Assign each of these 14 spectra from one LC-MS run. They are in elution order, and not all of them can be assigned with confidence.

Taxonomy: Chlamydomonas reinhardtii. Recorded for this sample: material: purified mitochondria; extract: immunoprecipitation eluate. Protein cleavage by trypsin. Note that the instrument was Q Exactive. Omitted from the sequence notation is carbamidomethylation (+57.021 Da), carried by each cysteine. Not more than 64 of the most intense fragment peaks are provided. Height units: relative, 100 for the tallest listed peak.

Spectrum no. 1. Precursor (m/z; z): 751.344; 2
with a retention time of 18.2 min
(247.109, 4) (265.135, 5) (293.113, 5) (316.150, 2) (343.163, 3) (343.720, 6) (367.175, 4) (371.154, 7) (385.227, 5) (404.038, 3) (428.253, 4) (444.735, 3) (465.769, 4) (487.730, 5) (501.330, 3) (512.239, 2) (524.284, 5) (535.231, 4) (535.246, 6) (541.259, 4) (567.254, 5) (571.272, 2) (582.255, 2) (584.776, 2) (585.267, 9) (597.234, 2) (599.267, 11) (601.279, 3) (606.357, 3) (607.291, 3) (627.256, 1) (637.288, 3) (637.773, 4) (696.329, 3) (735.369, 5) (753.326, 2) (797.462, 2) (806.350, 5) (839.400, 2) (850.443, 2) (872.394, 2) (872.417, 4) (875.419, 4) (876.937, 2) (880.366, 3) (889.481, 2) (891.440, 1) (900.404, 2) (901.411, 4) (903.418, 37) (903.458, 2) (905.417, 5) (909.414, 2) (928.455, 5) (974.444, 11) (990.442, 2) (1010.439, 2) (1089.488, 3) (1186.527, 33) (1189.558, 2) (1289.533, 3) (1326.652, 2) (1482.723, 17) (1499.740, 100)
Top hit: DLSPDAPAEAST[+27.9949]SGR (0.30) or DLSPDAPAEAS[+27.9949]TSGR (0.30) or DLSPDAPAEASTS[+27.9949]GR (0.30)
Protein: Uncharacterized protein (CHLRE_02g077200v5, A0A2K3E093); Precursor neutral mass: 1500.673 Da
Marked peaks under the best match:
535.25: y5
806.35: y8
903.42: y9
974.44: y10
487.73: y10++
1089.49: y11
1186.53: y12
637.29: y13++
316.15: b3
599.27: b6
696.33: b7
584.78: y12-H2O++
585.27: y12-NH3++
571.27: a6
371.15: int. SPDA

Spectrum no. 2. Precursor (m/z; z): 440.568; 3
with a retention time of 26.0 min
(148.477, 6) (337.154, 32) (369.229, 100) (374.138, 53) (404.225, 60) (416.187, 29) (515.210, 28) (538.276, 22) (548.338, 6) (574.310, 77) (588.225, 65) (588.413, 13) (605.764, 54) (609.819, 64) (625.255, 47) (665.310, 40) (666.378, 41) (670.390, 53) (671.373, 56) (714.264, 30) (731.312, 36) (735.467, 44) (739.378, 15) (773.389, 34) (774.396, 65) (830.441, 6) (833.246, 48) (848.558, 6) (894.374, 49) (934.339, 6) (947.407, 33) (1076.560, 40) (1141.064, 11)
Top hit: TAAEN[-17.0265]DFVTLKK (0.35)
Precursor neutral mass: 1318.682 Da
Marked peaks:
588.41: y5
735.47: y6
1076.56: y9
574.31: y10++
609.82: y11++
714.26: b7-H2O

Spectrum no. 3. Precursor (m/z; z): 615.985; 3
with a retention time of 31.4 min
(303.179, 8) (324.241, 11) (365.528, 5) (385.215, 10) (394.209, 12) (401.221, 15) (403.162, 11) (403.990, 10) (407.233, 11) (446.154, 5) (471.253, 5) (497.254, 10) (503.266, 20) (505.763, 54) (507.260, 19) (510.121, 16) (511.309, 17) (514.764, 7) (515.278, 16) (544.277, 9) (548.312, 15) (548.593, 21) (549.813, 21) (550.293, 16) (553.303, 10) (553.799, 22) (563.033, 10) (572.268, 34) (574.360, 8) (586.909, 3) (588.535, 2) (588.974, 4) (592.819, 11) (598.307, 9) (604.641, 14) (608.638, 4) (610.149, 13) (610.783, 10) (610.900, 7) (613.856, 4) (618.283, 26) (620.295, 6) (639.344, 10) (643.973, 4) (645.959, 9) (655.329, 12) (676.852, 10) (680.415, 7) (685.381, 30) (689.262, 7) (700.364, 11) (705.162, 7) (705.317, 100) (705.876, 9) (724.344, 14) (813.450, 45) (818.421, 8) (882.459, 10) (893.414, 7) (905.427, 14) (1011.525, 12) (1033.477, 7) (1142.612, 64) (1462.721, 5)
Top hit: KQISN[+0.9840]LQQSISDAEQR (0.55) or KQ[+0.9840]ISNLQQSISDAEQR (0.40)
Protein: Keratin, type II cytoskeletal 1 (KRT1, P04264); Precursor neutral mass: 1844.933 Da
Marked peaks under the best match:
303.18: y2
503.27: y4
618.28: y5
705.32: y6
905.43: y8
1033.48: y9
685.38: b6
813.45: b7
407.23: b7++
471.25: b8++
514.76: b9++
572.27: y10-H2O++
1011.53: b9-NH3
505.76: b9-H2O++

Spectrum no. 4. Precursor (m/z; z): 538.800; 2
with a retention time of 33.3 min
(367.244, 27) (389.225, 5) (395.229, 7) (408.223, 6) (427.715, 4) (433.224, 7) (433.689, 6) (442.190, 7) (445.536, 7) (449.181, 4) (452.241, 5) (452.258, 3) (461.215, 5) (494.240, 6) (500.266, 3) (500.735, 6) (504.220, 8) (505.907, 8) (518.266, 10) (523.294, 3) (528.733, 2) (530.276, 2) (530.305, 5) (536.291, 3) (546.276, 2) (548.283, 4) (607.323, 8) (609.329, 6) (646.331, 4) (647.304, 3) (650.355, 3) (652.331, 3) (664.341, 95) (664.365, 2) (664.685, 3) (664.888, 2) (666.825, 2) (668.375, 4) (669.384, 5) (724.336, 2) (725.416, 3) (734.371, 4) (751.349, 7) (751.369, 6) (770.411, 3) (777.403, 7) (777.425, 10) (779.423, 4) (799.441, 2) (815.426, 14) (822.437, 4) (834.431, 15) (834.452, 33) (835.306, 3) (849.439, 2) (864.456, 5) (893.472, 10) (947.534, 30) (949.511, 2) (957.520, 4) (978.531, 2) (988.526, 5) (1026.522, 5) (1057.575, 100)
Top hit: QLGIGAQFGGK selected as M+1 (0.99)
Matched intensity: 39%; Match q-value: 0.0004; Protein: fumarate hydratase (CHLRE_06g254400v5, A8HYA9); Precursor neutral mass: 1075.585 Da (M+1 peak); Residues whose order the peaks leave open: G9-K11
Marked peaks:
408.22: y4
536.29: y5
607.32: y6
664.34: y7
777.43: y8
834.45: y9
947.53: y10
668.38: b7
815.43: b8
647.30: y7-NH3
395.23: b4-NH3
452.26: b5-NH3
523.29: b6-NH3
650.36: b7-H2O
669.38: b7 isotope

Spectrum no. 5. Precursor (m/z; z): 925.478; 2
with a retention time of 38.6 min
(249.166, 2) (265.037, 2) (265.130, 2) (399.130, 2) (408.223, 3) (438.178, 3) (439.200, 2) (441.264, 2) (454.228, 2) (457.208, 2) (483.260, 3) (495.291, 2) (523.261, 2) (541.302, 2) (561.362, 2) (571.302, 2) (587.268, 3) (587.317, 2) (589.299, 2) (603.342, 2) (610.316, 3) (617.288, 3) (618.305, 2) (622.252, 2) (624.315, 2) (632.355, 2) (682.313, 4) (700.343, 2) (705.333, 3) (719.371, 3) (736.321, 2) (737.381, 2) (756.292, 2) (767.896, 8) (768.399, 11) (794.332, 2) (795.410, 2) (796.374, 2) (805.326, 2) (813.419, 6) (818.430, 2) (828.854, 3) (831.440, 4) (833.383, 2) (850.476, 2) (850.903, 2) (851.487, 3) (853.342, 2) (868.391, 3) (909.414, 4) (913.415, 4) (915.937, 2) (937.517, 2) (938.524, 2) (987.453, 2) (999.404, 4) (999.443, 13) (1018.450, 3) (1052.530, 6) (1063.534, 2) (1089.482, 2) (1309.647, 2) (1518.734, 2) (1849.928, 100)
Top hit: TDVPKGEAN[+0.9840]SIITSFNR (0.90)
Matched intensity: 54%; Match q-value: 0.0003; Protein: Aconitate hydratase, mitochondrial (CHLRE_01g042750v5, A0A2K3E7I5); Precursor neutral mass: 1848.941 Da; Residues whose order the peaks leave open: T1-V3, G6-A8, S14-R17
Marked peaks:
523.26: y4
624.32: y5
737.38: y6
850.48: y7
937.52: y8
1052.53: y9
1309.65: y12
719.37: y13++
767.90: y14++
541.30: b5
913.42: b9
457.21: b9++
618.31: y11-NH3++
1849.93: parent
768.40: y14++ isotope
938.52: y8 isotope

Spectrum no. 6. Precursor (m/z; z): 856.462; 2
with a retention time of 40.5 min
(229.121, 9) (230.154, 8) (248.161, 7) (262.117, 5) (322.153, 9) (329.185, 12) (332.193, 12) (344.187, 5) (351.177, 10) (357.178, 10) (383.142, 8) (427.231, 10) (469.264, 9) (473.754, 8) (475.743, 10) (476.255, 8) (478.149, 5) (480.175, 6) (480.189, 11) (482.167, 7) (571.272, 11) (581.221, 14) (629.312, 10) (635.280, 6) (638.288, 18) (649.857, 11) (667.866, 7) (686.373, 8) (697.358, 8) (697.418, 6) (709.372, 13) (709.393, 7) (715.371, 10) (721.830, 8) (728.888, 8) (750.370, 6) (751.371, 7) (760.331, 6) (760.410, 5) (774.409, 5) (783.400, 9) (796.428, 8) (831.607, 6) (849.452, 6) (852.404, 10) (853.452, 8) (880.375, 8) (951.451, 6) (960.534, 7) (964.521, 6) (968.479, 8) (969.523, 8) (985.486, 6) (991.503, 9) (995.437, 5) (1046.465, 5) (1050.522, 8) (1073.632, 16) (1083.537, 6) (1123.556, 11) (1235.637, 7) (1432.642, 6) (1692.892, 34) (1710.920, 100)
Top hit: GAEVGSHILSGNVLETK selected as M+1 (0.65)
Precursor neutral mass: 1710.909 Da (M+1 peak)
Marked peaks:
248.16: y2
760.41: y7
960.53: y9
1073.63: y10
357.18: b4
638.29: b7
751.37: b8
476.26: b10++
667.87: b14++
230.15: y2-H2O
686.37: y6-NH3
783.40: y15-NH3++
329.19: a4

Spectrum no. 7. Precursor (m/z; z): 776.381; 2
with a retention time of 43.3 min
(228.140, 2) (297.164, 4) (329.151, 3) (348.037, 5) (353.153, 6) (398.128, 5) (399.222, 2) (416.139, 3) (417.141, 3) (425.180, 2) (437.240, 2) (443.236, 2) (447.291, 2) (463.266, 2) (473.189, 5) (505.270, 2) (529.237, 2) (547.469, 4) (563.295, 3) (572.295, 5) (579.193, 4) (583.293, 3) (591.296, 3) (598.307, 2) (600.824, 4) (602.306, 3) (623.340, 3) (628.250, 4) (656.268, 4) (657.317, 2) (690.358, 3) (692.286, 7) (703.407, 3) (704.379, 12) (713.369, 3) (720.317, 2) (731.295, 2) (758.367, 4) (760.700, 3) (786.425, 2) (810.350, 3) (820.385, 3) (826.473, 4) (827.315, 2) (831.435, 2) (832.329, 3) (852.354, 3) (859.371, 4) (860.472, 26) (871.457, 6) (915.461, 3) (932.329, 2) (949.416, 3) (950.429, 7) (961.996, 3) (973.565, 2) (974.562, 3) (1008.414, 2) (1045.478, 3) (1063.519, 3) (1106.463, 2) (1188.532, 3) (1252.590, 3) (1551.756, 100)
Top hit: YN[+0.9840]GQDLGVLEVESK (0.75)
Precursor neutral mass: 1550.747 Da
Marked peaks:
591.30: y5
704.38: y6
860.47: y8
973.57: y9
692.29: b6
786.43: y7-NH3
731.30: b7-H2O
1551.76: parent

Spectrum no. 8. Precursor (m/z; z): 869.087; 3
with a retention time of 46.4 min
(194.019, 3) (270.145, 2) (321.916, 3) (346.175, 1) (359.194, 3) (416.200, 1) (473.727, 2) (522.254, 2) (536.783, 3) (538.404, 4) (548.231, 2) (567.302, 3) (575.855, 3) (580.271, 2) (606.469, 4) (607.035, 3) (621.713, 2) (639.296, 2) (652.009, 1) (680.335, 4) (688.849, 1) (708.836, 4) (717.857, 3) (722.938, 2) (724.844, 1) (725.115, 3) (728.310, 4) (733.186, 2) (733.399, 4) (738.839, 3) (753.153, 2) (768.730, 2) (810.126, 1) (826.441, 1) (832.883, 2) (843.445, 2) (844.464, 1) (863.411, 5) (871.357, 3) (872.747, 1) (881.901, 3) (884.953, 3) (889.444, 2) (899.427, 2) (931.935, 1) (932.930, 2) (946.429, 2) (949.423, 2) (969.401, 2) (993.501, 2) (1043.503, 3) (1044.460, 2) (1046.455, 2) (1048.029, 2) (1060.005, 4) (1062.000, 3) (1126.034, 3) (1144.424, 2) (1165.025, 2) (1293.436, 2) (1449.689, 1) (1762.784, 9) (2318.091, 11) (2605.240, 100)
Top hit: SSIAGAEKVPMSQFEPHEYLNDR (0.90)
Matched intensity: 59%; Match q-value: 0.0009; Protein: Aconitate hydratase, mitochondrial (CHLRE_01g042750v5, A0A2K3E7I5); Precursor neutral mass: 2604.239 Da; Residues whose order the peaks leave open: S1-I3, G5-A6, E7-V9, P10-E15, H17-E18, Y19-R23
Marked peaks:
680.34: y5
946.43: y7
473.73: y7++
1043.50: y8
522.25: y8++
1762.78: y14
881.90: y14++
1060.01: y17++
2318.09: y20
359.19: b4
843.45: b9
270.15: b3-H2O
826.44: b9-NH3
708.84: b14-NH3++
863.41: parent-NH3+++
2605.24: parent

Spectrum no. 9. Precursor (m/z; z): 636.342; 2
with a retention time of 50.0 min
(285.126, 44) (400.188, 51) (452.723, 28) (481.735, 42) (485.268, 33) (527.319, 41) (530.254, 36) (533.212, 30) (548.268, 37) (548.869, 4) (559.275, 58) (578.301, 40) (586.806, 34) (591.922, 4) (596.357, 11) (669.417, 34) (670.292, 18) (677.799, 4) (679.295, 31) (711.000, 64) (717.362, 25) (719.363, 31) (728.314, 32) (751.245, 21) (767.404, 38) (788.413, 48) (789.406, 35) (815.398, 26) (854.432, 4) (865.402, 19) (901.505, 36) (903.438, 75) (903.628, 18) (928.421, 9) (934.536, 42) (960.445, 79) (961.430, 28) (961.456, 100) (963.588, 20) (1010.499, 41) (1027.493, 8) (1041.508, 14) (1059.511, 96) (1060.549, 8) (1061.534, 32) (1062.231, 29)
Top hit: VLVGN[+0.9840]AGIWGER (0.95)
Matched intensity: 29%; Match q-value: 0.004; Protein: alanine--glyoxylate transaminase (CHLRE_06g294650v5, A8JFJ2); Precursor neutral mass: 1270.669 Da; Residues whose order the peaks leave open: G7-R12
Marked peaks:
717.36: y6
788.41: y7
903.44: y8
960.45: y9
1059.51: y10
530.25: y10++
586.81: y11++
1041.51: y10-H2O
578.30: y11-NH3++

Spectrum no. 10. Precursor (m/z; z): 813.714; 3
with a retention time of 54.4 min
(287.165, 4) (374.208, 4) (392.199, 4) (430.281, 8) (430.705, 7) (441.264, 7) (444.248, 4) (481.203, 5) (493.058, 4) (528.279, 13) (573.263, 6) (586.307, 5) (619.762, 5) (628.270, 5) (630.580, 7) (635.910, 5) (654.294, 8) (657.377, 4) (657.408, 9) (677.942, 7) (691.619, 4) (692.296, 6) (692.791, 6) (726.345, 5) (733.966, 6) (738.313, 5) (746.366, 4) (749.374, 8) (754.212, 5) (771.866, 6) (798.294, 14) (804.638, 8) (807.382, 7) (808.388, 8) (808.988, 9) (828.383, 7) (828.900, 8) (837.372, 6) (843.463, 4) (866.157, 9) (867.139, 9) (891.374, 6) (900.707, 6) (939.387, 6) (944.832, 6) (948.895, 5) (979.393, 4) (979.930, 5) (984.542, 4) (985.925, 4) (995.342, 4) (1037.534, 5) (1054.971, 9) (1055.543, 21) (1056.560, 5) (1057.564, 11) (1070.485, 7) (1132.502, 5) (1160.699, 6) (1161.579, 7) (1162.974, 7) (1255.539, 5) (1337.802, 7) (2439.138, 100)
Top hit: CKSPLYEFDDQPDDANIVGVR selected as M+1 (0.70) or CKSPLYEFDDQ[+0.9840]PDDANIVGVR (0.20)
Protein: 2-oxoglutarate dehydrogenase, mitochondrial (CHLRE_12g537200v5, A0A2K3D581); Precursor neutral mass: 2438.120 Da (M+1 peak)
Marked peaks under the best match:
430.28: y4
657.41: y6
843.46: y8
1055.54: y10
528.28: y10++
586.31: b5
749.37: b6
1255.54: b10
628.27: b10++
692.30: b11++
891.37: b15++
1132.50: b20++
1037.53: y10-H2O
771.87: y14-H2O++
430.71: b7-H2O++
619.76: b10-NH3++
939.39: b16-H2O++
807.38: parent-H2O+++
374.21: int. PLY

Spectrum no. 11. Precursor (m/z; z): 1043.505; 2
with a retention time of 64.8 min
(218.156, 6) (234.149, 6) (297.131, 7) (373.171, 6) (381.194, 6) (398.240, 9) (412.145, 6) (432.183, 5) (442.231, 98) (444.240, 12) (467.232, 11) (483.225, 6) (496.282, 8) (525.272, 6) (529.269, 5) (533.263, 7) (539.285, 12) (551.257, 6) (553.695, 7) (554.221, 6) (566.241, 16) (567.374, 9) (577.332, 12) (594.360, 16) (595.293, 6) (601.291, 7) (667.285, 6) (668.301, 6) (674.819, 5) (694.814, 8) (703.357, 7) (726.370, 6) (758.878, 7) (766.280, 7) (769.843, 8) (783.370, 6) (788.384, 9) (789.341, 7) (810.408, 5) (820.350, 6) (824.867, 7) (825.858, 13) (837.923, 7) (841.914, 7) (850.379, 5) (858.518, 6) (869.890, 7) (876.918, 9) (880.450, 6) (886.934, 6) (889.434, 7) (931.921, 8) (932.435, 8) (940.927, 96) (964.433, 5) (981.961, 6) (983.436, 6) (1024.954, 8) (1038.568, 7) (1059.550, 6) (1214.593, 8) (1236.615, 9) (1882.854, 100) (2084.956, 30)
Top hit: LLGNPVSPSGAEGGGPSGPSAMF (0.60)
Precursor neutral mass: 2084.995 Da
Marked peaks:
297.13: y2
850.38: y9
964.43: y11
398.24: b4
594.36: b6
1236.62: b14
577.33: b6-NH3

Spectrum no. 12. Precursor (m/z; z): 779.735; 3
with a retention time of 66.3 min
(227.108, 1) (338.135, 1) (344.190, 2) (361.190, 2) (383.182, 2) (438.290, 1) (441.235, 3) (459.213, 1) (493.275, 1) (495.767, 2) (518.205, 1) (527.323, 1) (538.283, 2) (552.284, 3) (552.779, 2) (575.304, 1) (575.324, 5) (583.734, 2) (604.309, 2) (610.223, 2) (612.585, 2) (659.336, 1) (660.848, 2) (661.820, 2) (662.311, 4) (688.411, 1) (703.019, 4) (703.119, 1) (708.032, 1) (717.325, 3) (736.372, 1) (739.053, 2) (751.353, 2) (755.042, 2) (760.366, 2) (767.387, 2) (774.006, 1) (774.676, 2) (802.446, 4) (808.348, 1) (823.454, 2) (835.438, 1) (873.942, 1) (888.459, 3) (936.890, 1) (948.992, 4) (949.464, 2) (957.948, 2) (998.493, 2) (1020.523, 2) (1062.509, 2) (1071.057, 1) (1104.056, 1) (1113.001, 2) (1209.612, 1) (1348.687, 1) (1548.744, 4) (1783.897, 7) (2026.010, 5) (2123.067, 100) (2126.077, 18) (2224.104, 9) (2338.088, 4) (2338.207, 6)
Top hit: ITPEIN[+0.9840]AHLAQQMSNLPVMTK (0.70) or ITPEINAHLAQ[+0.9840]QMSNLPVMTK (0.10) or ITPEINAHLAQQ[+0.9840]MSNLPVMTK (0.10)
Protein: ATP synthase subunit alpha (atpA, Q96550); Precursor neutral mass: 2336.183 Da
Marked peaks under the best match:
575.32: y5
688.41: y6
802.45: y7
1020.52: y9
1783.90: y16
948.99: y17++
2026.01: y18
2123.07: y19
2224.10: y20
441.24: b4
495.77: b9++
659.34: b12++
361.19: y3-H2O
1104.06: y20-NH3++

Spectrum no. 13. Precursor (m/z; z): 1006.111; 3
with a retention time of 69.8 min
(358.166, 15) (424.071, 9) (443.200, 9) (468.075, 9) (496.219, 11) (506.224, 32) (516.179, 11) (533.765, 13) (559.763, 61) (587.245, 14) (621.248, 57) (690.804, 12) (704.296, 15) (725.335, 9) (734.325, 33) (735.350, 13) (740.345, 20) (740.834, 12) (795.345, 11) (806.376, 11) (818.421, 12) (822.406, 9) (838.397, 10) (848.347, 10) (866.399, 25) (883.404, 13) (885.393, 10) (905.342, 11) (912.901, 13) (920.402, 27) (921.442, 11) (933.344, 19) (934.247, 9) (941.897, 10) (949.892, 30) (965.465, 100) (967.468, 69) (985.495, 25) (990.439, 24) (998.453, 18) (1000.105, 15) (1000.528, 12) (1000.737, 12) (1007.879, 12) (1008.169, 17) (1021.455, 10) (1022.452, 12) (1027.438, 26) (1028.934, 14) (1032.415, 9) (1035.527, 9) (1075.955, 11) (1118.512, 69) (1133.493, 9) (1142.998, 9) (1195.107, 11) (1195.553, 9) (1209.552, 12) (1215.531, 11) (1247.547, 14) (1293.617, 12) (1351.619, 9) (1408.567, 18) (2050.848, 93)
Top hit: DVWWHAAVPMQSAECEPTWLDSEDR selected as M+1 (0.70) or DVWWHAAVPMQ[+0.9840]SAECEPTWLDSEDR (0.20)
Protein: Acetyl-coenzyme A synthetase (CHLRE_07g353450v5, A8JFR9); Precursor neutral mass: 3015.311 Da (M+1 peak)
Marked peaks under the best match:
506.22: y4
621.25: y5
734.33: y6
920.40: y7
1021.46: y8
1118.51: y9
559.76: y9++
1247.55: y10
704.30: y11++
2050.85: y17
795.35: b6
866.40: b7
965.47: b8
740.35: b13++
838.40: a7
1000.11: parent-NH3+++
516.18: int. ECEP
1022.45: y8 isotope

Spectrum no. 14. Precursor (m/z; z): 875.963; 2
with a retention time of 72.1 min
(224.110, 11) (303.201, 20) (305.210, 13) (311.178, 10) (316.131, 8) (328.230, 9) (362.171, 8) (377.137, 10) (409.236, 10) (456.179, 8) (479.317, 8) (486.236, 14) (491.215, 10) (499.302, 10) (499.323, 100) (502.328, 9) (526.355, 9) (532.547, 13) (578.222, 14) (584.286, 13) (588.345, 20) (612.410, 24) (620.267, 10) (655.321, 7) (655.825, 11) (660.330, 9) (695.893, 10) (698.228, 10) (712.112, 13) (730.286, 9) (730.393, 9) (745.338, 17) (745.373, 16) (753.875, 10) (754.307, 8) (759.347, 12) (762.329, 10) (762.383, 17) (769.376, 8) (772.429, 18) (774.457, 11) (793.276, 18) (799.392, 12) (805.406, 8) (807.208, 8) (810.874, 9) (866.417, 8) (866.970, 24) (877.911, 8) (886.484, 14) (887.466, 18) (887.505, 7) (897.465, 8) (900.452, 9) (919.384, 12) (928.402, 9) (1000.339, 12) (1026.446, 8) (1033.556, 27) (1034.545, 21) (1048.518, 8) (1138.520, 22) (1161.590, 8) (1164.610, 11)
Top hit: LLTLM[+15.9949]EFNCLPVVGK selected as M+1 (0.65) or LLTLM[+15.9949]EFN[+0.9840]CLPVVGK (0.20)
Protein: Uncharacterized protein (CHLRE_02g077200v5, A0A2K3E093); Precursor neutral mass: 1749.911 Da (M+1 peak)
Marked peaks under the best match:
303.20: y3
499.32: y5
612.41: y6
772.43: y7
886.48: y8
1033.56: y9
655.32: y11++
762.38: y13++
588.35: b5
1138.52: b9
753.88: y13-NH3++
866.97: parent-NH3++
491.22: int. TLM[+15.9949]E
655.83: y11++ isotope